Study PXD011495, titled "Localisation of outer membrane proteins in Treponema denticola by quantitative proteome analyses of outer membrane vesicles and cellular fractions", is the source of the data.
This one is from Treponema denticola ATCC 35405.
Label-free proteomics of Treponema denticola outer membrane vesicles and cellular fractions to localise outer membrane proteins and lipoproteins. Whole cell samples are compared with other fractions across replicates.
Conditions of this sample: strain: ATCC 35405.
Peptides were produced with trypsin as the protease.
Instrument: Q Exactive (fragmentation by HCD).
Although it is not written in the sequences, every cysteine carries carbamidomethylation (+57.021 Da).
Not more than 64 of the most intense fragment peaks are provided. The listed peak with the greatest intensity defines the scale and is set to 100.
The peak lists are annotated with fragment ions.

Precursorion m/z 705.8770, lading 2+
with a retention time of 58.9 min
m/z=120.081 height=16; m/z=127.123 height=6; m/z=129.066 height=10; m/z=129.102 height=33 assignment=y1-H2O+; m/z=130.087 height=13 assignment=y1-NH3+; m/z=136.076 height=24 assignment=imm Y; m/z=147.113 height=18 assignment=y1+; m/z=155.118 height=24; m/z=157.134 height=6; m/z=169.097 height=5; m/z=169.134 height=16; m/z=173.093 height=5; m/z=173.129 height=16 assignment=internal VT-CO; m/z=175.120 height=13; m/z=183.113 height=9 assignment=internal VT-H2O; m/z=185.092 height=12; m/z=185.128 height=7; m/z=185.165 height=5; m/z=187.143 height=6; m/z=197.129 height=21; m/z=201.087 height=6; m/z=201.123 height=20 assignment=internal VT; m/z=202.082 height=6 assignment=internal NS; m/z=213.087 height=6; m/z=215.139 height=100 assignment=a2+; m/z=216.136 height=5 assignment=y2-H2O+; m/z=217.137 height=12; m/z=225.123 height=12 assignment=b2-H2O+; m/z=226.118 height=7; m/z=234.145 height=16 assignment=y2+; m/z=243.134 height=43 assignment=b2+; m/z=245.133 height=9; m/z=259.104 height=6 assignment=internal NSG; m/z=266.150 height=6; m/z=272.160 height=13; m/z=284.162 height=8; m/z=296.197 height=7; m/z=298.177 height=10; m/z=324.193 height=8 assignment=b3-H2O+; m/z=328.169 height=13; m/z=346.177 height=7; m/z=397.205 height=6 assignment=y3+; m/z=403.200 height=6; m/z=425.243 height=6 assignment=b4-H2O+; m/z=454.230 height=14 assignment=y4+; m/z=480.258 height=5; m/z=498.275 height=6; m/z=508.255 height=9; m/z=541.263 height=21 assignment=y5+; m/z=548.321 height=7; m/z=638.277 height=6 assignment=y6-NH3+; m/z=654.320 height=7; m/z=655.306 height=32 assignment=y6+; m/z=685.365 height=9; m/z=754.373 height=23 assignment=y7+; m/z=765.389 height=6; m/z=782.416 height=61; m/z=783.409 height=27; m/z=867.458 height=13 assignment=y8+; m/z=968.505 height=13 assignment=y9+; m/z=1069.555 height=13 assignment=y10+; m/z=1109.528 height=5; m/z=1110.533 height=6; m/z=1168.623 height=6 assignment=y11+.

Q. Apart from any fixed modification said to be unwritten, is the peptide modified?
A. The answer is no.

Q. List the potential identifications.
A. EIVTTLVNSGYSK (prob. 0.99)

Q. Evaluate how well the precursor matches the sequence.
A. Error in ppm: -0.5 (calculated m/z 705.8774).

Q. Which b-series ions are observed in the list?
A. b2.